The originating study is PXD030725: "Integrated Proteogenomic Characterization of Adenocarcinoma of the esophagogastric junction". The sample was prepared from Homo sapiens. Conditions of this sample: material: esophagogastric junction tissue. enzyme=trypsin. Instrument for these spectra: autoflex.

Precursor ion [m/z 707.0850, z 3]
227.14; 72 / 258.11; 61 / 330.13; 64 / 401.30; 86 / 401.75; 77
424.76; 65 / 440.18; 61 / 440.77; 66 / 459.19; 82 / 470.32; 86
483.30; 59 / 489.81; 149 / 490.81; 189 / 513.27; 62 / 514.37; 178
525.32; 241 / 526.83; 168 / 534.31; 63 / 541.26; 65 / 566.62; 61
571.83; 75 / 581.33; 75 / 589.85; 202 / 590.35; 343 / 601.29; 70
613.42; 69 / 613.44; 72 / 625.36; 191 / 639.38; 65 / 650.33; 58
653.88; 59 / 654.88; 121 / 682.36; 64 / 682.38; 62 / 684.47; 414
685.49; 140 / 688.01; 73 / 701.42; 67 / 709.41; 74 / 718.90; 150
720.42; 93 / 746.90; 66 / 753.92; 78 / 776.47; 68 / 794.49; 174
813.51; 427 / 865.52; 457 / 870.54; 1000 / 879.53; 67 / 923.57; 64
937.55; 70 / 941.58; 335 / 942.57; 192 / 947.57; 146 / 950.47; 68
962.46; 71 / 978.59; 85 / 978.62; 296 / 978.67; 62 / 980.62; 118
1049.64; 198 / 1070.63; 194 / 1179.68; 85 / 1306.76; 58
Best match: KTSEEVVVVVAKPKGPPVQK, 60%
Precursor neutral mass: 2118.233 Da
Assigned peaks: 625.36 y6, 978.62 y9, 489.81 y9++, 1049.64 y10, 525.32 y10++